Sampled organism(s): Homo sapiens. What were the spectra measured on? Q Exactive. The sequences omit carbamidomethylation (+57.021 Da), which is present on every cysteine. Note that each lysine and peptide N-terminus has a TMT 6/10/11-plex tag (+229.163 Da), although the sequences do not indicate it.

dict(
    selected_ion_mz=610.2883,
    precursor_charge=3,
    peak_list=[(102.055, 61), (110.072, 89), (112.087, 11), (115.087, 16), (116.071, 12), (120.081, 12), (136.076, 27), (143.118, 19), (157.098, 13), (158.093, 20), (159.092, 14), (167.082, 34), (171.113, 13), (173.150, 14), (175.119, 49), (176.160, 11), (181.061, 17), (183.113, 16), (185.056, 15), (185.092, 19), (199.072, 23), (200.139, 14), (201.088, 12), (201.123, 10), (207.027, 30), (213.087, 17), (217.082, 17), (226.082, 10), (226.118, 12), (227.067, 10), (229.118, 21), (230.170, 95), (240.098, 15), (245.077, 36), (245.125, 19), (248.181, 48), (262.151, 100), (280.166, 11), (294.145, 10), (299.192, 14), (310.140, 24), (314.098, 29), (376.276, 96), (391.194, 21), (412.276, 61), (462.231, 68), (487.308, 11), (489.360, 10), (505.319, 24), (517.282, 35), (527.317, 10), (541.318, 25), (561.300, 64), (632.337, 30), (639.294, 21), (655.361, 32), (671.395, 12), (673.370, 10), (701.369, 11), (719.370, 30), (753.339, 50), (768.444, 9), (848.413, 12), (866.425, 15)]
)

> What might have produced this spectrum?
  S[Phospho]LENIDESAVAESR, confident

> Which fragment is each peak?
imm(E) (102.055); imm(R-NH3) (112.087); y1-NH3 (158.093); y1 (175.119); intact tag (230.170); y2-NH3 (245.125); y2 (262.151); y3 (391.194); b2-H3PO4 (412.276); y4 (462.231); b3-H3PO4 (541.318); y5 (561.300); y6 (632.337); b3 (639.294); b4-H3PO4 (655.361); y7 (719.370); b4 (753.339); b5-H3PO4 (768.444); y8 (848.413); b5 (866.425)

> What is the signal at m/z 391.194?
The peak at m/z 391.194 comes from y3, that is, the last 3 residues (ESR), charge 1+.

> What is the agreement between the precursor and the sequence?
Taking 610.2891 as the calculated m/z, the error equals -1.3 ppm.

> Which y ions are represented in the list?
y1, y2, y3, y4, y5, y6, y7 and y8.